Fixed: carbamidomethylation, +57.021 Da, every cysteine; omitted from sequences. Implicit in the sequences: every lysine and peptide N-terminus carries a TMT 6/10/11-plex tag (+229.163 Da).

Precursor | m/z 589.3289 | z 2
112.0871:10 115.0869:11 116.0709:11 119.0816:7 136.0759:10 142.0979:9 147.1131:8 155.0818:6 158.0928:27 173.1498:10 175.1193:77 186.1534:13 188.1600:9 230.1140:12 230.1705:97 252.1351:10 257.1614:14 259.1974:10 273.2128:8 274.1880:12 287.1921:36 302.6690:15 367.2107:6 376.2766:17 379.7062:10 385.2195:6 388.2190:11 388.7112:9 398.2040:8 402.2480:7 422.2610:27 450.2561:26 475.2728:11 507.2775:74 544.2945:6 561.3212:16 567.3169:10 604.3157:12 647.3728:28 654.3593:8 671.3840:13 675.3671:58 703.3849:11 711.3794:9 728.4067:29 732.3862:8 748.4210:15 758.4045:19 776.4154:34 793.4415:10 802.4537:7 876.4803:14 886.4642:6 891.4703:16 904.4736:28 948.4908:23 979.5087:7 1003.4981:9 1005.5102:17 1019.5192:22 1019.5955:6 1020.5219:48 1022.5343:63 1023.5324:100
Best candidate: GYGPATQVR, almost certain
Monoisotopic mass: 1176.6454 Da
Precursor error: -1.8 ppm
Backbone bonds with an ion: 7 of 8
Taxon: Drosophila melanogaster
Measured neutral mass: 1176.643 Da
Annotated peaks: 112.0871 is Imm-R-NH3; 136.0759 is Imm-Y; 155.0818 is internal-GP; 158.0928 is y1-NH3; 175.1193 is y1; 230.1140 is internal-TQ; 230.1705 is whole tag; 257.1614 is y2-NH3; 259.1974 is a1; 274.1880 is y2; 287.1921 is b1; 385.2195 is y3-NH3; 398.2040 is internal-PATQ; 402.2480 is y3; 422.2610 is a2; 450.2561 is b2; 507.2775 is b3; 647.3728 is a5; 654.3593 is y6-NH3; 671.3840 is y6; 675.3671 is b5; 711.3794 is y7-NH3; 728.4067 is y7; 748.4210 is a6; 758.4045 is b6-H2O; 776.4154 is b6; 876.4803 is a7; 886.4642 is b7-H2O; 891.4703 is y8; 904.4736 is b7

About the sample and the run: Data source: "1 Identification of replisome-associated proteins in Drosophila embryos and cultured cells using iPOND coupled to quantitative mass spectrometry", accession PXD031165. The biological material was derived from Drosophila melanogaster. Conditions of this sample: extract: iPOND streptavidin pull-down of EdU-labelled nascent chromatin; multiplexed conditions: EdU pulse and thymidine chase replicates. Cleaved with trypsin. Fragmented using HCD.